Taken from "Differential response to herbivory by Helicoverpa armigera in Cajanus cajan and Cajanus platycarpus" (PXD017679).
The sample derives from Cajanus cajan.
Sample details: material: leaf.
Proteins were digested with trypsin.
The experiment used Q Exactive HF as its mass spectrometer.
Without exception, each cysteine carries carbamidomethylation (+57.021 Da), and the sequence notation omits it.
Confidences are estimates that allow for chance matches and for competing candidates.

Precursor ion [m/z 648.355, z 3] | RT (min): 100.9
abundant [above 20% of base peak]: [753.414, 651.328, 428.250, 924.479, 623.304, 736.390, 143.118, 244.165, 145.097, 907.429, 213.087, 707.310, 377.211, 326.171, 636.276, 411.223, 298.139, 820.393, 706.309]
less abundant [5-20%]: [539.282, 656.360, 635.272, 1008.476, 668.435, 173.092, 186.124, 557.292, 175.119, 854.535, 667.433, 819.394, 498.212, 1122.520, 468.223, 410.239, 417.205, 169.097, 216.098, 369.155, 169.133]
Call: GIPDLPAELLGNPVEPSPK (0.90)
Modified residues: none
Monoisotopic mass: 1942.0411 Da
Intensity explained: 56%
Bond coverage: 6 of 18
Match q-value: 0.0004
Protein: allene-oxide cyclase (KK1_002432, A0A151SN37)
Neutral mass: 1942.043 Da
Order taken from the database: G1-L10, G11-N12, P16-S17, P18-K19
Interpreted peaks:
* 143.118 = a2
* 169.097 = internal PA
* 213.087 = internal PD
* 244.165 = y2
* 298.139 = internal PAE
* 326.171 = internal IPD
* 377.211 = y7++
* 410.239 = y4-H2O
* 411.223 = y4-NH3
* 428.250 = y4
* 539.282 = y5-H2O
* 557.292 = y5
* 623.304 = internal PDLPAE
* 656.360 = y6
* 736.390 = y7-NH3
* 753.414 = y7
* 924.479 = y9